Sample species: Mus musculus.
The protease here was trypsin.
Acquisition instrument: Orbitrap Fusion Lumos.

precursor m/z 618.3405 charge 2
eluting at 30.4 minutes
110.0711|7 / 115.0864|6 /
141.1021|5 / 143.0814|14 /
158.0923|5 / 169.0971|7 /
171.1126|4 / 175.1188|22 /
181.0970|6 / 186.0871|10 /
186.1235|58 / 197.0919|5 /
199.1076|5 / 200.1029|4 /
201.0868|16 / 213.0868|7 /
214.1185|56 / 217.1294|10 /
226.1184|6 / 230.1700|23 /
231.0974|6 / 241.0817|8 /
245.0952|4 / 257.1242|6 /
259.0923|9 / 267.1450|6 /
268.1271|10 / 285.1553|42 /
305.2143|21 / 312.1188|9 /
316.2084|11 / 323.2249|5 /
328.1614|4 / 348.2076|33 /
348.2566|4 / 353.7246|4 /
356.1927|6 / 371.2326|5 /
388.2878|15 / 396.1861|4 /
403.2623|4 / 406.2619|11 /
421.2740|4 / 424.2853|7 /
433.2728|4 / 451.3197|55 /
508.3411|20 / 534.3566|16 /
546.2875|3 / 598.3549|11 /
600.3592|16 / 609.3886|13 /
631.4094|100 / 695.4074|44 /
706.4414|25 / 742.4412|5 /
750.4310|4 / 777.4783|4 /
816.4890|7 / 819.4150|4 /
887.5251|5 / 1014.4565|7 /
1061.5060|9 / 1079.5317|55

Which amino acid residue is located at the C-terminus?
Lysine, i.e. K.

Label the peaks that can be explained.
{"451.3197": "y(1) +K[TMTpro]", "598.3549": "y(2) +M[Oxidation]", "695.4074": "y(3) +P", "214.1185": "b(2) +NV", "285.1553": "b(3) +A", "356.1927": "b(4) +A", "534.3566": "y(2)-CH4SO", "631.4094": "y(3)-CH4SO", "816.4890": "y(5)-CH4SO", "887.5251": "y(6)-CH4SO", "197.0919": "b(2)-NH3", "267.1450": "b(3)-H2O", "268.1271": "b(3)-NH3", "396.1861": "b(5)-NH3", "186.1235": "a(2)", "200.1029": "int AAG", "257.1242": "int AGQ", "328.1614": "int AAGQ", "305.2143": "whole tag"}

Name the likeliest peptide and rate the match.
NVAAGQPM[Oxidation]K[TMTpro]
Match probability: 0.98

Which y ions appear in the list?
y1, y2 and y3.

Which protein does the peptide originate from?
Ribosome quality control complex subunit NEMF (Nemf, Q8CCP0), residues 850 to 858.

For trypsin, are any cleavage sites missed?
No.